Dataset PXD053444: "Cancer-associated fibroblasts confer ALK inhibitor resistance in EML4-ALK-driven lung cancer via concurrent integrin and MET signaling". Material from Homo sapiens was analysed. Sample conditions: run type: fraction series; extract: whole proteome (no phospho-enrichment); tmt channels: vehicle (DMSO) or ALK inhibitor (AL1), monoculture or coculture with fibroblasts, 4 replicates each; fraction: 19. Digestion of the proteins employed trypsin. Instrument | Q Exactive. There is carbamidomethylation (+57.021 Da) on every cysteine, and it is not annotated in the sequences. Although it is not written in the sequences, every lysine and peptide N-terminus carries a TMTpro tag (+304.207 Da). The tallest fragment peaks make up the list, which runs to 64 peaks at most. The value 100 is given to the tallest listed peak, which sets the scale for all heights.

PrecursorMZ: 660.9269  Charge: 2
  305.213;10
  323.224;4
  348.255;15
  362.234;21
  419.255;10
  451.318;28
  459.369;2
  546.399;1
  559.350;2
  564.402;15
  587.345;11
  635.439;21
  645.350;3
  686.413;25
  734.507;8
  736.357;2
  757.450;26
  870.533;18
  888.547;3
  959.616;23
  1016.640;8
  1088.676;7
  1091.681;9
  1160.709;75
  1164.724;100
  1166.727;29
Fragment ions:
305.21 → cleaved tag
362.23 → b1
451.32 → y1
559.35 → a3
564.40 → y2
587.35 → b3
635.44 → y3
686.41 → b4
734.51 → y4
757.45 → b5
870.53 → b6
959.62 → y6
Sequence: GPQVALK (confidence 99%)
Modifications: only the fixed ones | Calculated mass: 1319.8422 Da | Share of listed intensity explained: 44% | Bond coverage: 5 of 6 | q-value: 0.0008 | Measured neutral mass: 1319.839 Da